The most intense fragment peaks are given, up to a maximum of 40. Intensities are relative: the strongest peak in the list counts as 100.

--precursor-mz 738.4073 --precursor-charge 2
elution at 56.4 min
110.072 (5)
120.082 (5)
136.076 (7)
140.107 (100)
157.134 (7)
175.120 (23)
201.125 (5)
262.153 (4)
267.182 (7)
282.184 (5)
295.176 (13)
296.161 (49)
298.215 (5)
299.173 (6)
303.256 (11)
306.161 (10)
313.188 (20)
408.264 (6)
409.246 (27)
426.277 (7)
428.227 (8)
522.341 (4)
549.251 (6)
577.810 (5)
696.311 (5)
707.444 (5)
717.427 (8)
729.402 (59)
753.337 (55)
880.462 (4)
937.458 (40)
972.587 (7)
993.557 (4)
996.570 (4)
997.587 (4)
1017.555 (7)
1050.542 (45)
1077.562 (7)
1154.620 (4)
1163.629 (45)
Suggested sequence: QK[Propionyl]ILK[Propionyl]GFNEMR
ID confidence: 90%
Chemical formula: C66H110N18O18S
Calculated mass: 1474.7966 Da
Precursor mass error: +2.3 ppm
Matched intensity: 65%
Bond coverage: 8 of 10
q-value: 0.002
Taxon: Homo sapiens
Residues whose order the peaks leave open: Q1-K2, N8-E9
Peaks accounted for: {"imm. F": 120.08, "y(1)": 175.12, "b(2)-H2O": 295.18, "b(2)-NH3": 296.16, "internal K[Propionyl]I": 298.22, "y(2)": 306.16, "b(2)": 313.19, "b(3)-H2O": 408.26, "b(3)-NH3": 409.25, "b(3)": 426.28, "y(4)": 549.25, "y(5)": 696.31, "prec-H2O²⁺": 729.40, "y(6)": 753.34, "y(7)": 937.46, "y(8)": 1050.54, "y(9)": 1163.63}

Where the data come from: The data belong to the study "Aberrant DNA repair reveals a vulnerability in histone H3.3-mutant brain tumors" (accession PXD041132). Sampled organism(s): Homo sapiens. Experimental condition: strain: U2OS; material: cells (histone gel bands from total extract). Proteins were proteolysed with trypsin. Instrument and fragmentation method: Q Exactive HF, HCD.